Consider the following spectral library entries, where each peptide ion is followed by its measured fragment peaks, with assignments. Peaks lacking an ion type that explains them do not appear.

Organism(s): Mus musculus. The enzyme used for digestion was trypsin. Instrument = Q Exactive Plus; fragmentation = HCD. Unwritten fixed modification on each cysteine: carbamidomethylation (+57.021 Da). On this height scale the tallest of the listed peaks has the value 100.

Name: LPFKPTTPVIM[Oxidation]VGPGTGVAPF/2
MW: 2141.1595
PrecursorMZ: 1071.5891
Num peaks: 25
211.143 9 b2
228.134 4 int. GVA
240.134 10 int. TGV-H2O
258.145 4 int. TGV
263.139 100 y2
313.151 7 int. GPGT
334.176 23 y3
373.222 16 int. PFK
412.219 9 int. PGTGV
483.259 14 int. PGTGVA
486.306 12 b4
609.361 5 int. PTTPVI
672.367 4 int. PFKPTT
745.390 11 y8
767.441 9 b7-H2O
785.461 14 b7
981.573 11 b9
1094.656 12 b10
1241.691 12 b11
1276.762 8 b12-CH4SO
1333.778 8 b13-CH4SO
1340.785 14 b12
1397.788 15 b13
1398.780 15 b13 M+1
1880.051 7 b19
Match confidence: 99%